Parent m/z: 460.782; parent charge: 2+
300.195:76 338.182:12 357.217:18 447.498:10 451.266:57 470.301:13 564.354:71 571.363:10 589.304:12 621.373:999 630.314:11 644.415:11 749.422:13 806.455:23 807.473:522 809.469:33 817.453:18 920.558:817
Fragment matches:
m/z 621.373: y5
m/z 920.558: p
m/z 807.473: y6
m/z 300.195: b2
m/z 564.354: y4
m/z 451.266: y3
m/z 357.217: b3
m/z 470.301: b4
m/z 338.182: y2
Leading candidate: IK[Carboxymethyl]GILYR, moderate, 75%
Neutral mass: 919.549 Da

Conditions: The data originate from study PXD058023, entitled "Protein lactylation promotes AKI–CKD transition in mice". Sampled organism(s): Mus musculus. The sample: material: kidney. Protease used: trypsin. These spectra were measured on timsTOF Pro. Multiply charged fragments may be listed at their singly charged m/z, since the data were charge-deconvoluted.